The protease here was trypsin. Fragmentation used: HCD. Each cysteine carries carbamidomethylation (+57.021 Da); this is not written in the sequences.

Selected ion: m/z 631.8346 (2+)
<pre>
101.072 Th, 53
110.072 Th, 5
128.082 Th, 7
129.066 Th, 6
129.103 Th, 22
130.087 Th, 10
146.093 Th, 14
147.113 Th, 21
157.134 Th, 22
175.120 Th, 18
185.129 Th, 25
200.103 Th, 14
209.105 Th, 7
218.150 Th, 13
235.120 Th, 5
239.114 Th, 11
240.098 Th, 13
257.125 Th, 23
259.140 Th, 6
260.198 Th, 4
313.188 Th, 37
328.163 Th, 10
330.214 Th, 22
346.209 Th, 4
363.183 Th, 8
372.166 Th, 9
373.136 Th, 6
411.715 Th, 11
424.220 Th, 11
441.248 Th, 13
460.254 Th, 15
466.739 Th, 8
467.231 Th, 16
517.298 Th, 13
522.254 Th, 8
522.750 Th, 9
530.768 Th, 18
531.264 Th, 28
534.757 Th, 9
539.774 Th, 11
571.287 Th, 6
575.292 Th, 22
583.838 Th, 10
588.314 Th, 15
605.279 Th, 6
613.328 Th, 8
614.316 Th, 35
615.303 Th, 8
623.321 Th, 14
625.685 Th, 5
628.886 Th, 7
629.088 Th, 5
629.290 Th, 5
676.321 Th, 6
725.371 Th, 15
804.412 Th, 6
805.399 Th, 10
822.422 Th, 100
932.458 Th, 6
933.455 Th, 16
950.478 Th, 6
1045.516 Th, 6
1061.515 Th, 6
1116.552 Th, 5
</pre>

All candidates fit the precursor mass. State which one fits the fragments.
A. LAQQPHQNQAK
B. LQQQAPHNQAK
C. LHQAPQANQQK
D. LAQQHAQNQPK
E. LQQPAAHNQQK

Option A.

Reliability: 0.99
Identified fragments:
y1 +K	147.113
y2 +A	218.150
y3 +Q	346.209
y4 +N	460.254
y5 +Q	588.314
y6 +H	725.371
y7 +P	822.422
y7 2+	411.715
y8 +Q	950.478
y9 2+ +Q	539.774
y10 2+ +A	575.292
b2 +LA	185.129
b3 +Q	313.188
b4 +Q	441.248
b9	1045.516
b10 +A	1116.552
y1-H2O	129.103
y1-NH3	130.087
y5-NH3	571.287
y7-NH3	805.399
y8-NH3	933.455
y8-NH3 2+	467.231
y9-NH3	1061.515
y9-NH3 2+	531.264
b4-NH3	424.220
a2	157.134
precursor-NH3 2+	623.321
internal AQ	200.103
internal PH	235.120
internal QQ	257.125
internal AQQ	328.163
internal PHQNQ	605.279
internal PHQNQA	676.321
imm. Q	101.072
imm. H	110.072